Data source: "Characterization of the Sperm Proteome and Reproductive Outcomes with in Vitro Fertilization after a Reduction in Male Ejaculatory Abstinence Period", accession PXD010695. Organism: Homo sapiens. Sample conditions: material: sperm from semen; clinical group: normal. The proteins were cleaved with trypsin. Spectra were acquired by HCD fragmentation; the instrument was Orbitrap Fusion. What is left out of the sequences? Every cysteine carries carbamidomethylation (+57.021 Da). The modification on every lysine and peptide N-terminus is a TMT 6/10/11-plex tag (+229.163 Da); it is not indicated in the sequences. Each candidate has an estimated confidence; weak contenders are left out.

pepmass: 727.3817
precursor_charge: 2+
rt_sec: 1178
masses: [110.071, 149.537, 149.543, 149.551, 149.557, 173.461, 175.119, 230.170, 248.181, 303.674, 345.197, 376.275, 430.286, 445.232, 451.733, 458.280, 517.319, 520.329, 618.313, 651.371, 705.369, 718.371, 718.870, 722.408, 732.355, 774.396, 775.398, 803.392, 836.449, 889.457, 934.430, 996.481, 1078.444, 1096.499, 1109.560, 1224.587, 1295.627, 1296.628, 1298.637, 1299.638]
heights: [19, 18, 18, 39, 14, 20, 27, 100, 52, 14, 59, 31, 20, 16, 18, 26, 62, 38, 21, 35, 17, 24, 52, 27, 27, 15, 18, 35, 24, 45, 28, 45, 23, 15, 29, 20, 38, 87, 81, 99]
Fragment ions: 376.275 [y1 +K], 520.329 [y3 +GS], 651.371 [y4 +M], 722.408 [y5 +A], 836.449 [y6 +N], 996.481 [y7 +C], 1109.560 [y8 +I], 345.197 [b1 +D], 458.280 [b2 +I], 618.313 [b3 +C], 732.355 [b4 +N], 803.392 [b5 +A], 934.430 [b6 +M], 430.286 [a2], 775.398 [a5], 718.371 [precursor-H2O++], 718.870 [precursor-NH3++], 230.170 [whole tag]
Rank 1: DICNAMGSK (99%)
Mods: only the fixed ones | Formula: C54[13C]8H106N14[15N]2O19S2 | Calculated monoisotopic mass: 1452.7471 Da | Mass error: +1.2 ppm | Bonds covered: 7 of 8 | Protein match: Cilia- and flagella-associated protein 43 (CFAP43, Q8NDM7) | Protein positions: 1605-1613 | Taxon: Homo sapiens | Observed mass: 1452.749 Da | Residues whose order the peaks leave open: G7-S8